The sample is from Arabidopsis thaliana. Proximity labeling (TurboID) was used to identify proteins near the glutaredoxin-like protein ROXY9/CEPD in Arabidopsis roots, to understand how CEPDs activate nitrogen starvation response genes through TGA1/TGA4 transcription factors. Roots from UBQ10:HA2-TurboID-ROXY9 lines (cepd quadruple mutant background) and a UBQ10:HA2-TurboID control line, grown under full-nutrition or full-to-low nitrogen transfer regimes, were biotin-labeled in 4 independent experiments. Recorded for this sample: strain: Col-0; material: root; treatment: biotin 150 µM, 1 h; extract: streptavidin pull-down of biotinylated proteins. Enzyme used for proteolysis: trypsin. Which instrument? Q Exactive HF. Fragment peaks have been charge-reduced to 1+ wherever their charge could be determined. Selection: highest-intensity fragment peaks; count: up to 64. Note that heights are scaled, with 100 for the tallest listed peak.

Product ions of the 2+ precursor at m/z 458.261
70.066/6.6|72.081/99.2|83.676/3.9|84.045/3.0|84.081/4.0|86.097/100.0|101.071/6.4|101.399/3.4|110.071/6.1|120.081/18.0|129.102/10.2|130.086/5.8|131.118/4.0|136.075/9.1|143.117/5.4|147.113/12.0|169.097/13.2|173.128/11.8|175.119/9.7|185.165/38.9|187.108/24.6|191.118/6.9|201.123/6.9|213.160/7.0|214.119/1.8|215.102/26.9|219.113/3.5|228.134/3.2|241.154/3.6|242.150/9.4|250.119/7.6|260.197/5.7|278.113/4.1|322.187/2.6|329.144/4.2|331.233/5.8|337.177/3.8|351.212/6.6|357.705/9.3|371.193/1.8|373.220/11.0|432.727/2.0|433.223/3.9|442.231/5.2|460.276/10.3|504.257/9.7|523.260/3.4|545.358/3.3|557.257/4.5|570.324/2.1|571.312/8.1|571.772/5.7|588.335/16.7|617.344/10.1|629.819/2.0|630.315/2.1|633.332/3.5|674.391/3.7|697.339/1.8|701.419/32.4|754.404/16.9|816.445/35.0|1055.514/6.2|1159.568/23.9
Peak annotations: 147.11 = y1 +K, 260.20 = y2 +L, 331.23 = y3 +A, 460.28 = y4 +E, 588.34 = y5 +Q, 701.42 = y6 +I, 351.21 = y6²⁺, 816.45 = y7 +D, 215.10 = b2 +VD, 129.10 = y1-H2O, 130.09 = y1-NH3, 570.32 = y5-H2O, 571.31 = y5-NH3, 187.11 = a2, 242.15 = int IQ, 329.14 = int QEA, 371.19 = int IQE, 442.23 = int IQEA, 72.08 = imm. V, 84.05 = imm. E-H2O, 84.08 = imm. K-NH3, 86.10 = imm. L/I, 101.07 = imm. Q
Leading candidate: VDIQEALK (high, 99%)
Modified residues: none
Chemical formula: C40H70N10O14
Theoretical neutral mass: 914.5073 Da
Intensity explained: 59%
Cleavages seen: 7 of 7
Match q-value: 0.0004
Protein match: SWI/SNF complex component SNF12 homolog (At5g14170, Q9FMT4)
Residues: 185-192
Organism: Arabidopsis thaliana
Precursor neutral mass: 914.507 Da
Order taken from the database: none